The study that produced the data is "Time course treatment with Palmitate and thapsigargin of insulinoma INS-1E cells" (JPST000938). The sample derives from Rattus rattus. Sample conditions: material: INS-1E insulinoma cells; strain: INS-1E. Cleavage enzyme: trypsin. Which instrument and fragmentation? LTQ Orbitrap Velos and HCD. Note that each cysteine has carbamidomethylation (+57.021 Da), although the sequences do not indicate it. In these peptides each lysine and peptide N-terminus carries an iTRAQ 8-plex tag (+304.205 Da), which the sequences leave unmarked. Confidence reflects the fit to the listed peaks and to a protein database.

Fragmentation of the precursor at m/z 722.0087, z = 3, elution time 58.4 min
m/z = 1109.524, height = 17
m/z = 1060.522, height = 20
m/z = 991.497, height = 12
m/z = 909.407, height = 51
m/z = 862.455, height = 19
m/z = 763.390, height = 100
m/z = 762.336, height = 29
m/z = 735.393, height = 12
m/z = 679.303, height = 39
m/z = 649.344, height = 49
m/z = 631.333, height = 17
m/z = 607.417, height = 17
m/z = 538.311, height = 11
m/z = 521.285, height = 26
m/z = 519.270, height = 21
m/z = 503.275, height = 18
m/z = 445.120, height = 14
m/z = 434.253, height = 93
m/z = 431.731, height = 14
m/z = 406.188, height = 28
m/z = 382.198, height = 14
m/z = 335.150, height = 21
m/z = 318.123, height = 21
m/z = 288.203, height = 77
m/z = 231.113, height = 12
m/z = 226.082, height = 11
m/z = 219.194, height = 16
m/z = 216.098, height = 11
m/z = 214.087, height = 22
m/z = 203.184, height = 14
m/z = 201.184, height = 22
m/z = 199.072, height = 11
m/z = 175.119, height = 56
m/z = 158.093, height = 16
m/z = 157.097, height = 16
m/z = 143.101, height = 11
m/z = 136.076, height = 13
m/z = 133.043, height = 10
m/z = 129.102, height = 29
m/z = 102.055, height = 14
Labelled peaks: 175.12 (y1); 335.15 (y2); 406.19 (y3); 519.27 (y4); 679.30 (y5); 434.25 (b1); 521.29 (b2); 649.34 (b3); 763.39 (b4); 862.46 (b5); 991.50 (b6); 158.09 (y1-NH3); 318.12 (y2-NH3); 762.34 (y6-CH4SO); 909.41 (y7-CH4SO); 1109.52 (y9-CH4SO); 503.28 (b2-H2O); 631.33 (b3-H2O); 1060.52 (b7-H2O); 735.39 (a4); 216.10 (int SQ); 102.06 (immonium E); 133.04 (immonium C(cam))
Ranking: {"ESQNVESIFM[Oxidation]CLACR": "99%"}
Formula: C82[13C]7H146N25[15N]O30S3 | Monoisotopic mass: 2163.0066 Da | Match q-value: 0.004 | Observed mass: 2163.004 Da | Order taken from the database: S7-M10